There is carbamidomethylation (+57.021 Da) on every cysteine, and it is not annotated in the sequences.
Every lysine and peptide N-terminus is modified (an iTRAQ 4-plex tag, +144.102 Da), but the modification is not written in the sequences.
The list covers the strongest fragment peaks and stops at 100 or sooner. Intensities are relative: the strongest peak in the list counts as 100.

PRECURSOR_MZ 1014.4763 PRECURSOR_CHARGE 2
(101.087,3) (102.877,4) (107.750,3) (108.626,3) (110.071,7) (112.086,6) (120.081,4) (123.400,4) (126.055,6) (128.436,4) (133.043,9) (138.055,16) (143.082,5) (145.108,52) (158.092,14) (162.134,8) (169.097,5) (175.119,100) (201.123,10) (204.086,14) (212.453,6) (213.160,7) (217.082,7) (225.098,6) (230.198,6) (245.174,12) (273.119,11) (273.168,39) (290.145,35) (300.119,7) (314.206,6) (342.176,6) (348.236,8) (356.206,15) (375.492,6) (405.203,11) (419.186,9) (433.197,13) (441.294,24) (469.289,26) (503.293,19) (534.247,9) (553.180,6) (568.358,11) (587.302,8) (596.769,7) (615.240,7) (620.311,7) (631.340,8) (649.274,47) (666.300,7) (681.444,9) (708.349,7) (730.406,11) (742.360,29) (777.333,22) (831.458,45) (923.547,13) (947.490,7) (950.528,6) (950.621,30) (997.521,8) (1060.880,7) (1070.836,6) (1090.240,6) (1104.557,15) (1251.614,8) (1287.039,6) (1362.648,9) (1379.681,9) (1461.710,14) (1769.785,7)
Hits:
1. QCTDQFGTDTVLVEDR 99%
PTMs: only the fixed ones; Monoisotopic mass: 2026.9388 Da; Matched intensity: 56%; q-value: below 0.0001; Observed mass: 2026.938 Da; Order not shown by the fragments: G7-D9, L12-V13
What each peak is:
ion	m/z
y1+	175.119
tag ion	145.108
b4+	649.274
y7+	831.458
b1+	273.168
y2+	290.145
b5+	777.333
y10+	1104.557
y1-NH3+	158.092
b2+	433.197
a1+	245.174
a2+	405.203
y6+	730.406
y2-NH3+	273.119
TV internal	201.123
y3+	419.186
y12-NH3+	1362.648
y12+	1379.681
imm. C(cam)	133.043
b3+	534.247
y11+	1251.614
y5+	631.340
TD internal	217.082
VL internal	213.160
TVL internal	314.206
imm. R-NH3	112.086
imm. F	120.081

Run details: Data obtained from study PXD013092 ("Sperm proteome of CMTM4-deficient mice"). Sample: Mus musculus. Sample conditions: material: sperm; itraq mix: Cmtm4 knockout and wild type. Proteolysis was carried out with trypsin. Run on Q Exactive.